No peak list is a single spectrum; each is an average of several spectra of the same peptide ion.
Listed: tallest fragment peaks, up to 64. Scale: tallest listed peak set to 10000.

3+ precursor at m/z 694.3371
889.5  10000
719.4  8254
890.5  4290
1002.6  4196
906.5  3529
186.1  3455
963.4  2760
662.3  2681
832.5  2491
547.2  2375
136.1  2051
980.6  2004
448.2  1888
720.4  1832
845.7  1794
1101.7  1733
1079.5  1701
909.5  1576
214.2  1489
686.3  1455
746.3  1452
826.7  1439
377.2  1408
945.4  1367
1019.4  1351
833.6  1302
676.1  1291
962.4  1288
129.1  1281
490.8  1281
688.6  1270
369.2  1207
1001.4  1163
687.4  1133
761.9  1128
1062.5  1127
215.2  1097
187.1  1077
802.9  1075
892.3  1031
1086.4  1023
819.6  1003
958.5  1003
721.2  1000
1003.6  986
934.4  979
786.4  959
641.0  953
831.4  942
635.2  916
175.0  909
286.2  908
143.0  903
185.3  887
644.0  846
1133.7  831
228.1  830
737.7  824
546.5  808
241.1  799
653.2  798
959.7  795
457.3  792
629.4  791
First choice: NVDNTDSYAVLGLGDVAMAR
Est. probability: 0.99
Close rivals: -
Molecular formula: C87H141N25O32S
Calculated monoisotopic mass: 2079.9895 Da
Taxon: Escherichia coli
Residues whose order the peaks leave open: N1-V2, D3-S7, Y8-A9, M18-R20
Explained peaks: imm(Y) at 136.1, a2 at 186.1, b2 at 214.2, y3 at 377.2, y4 at 448.2, y5 at 547.2, y6 at 662.3, parent-H2O(3+) at 688.6, y7 at 719.4, y7+i at 720.4, b7 at 746.3, y8 at 832.5, y8+i at 833.6, y9 at 889.5, y9+i at 890.5, b8 or b18-H2O(2+) at 909.5, y18(2+) at 934.4, b9-H2O at 962.4, b9-NH3 at 963.4, b9 at 980.6, y10 at 1002.6, y10+i at 1003.6, b10 at 1079.5, y11 at 1101.7

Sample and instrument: Derived from Escherichia coli. Peptide fragmentation: HCD. Fragment m/z values are accurate only to about 0.5.